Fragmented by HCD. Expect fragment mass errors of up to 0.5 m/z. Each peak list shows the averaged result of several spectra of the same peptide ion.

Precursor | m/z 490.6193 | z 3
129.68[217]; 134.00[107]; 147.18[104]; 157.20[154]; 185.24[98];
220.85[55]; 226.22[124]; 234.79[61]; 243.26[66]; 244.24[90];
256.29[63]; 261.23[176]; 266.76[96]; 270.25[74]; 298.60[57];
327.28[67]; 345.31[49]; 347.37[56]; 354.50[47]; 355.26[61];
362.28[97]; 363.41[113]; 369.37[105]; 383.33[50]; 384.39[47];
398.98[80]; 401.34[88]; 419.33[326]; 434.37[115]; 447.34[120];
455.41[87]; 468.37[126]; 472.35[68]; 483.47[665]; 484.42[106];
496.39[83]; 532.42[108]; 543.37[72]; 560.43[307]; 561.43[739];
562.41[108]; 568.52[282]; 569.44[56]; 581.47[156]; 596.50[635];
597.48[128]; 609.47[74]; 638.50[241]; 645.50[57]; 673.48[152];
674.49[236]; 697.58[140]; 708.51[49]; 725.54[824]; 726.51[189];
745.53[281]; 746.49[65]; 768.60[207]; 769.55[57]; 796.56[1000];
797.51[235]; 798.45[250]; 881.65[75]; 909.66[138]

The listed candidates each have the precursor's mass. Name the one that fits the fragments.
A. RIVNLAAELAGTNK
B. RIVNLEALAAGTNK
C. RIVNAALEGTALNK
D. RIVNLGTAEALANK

Answer: B, RIVNLEALAAGTNK. The b and y ion matches total 11 for A, 19 for B, 7 for C and 11 for D.

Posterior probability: 0.99
Interpreted peaks:
ion	m/z
y1	147.18
y2	261.23
y3	362.28
y4	419.33
y6	561.43
y7	674.49
y8	745.53
b2	270.25
b3	369.37
b3^2	185.24
b4	483.47
b5	596.50
b6	725.54
b6^2	363.41
b7	796.56
b7^2	398.98
b8	909.66
y2-H2O	243.26
y2-NH3	244.24
y3-NH3	345.31
y4-H2O	401.34
y5-H2O	472.35
y6-H2O	543.37
b6-NH3	708.51
a5	568.52
b8^2 or a4	455.41
b4 isotope	484.42
y6 isotope	562.41
b5 isotope	597.48
b6 isotope	726.51
y8 isotope	746.49
b7 isotope	797.51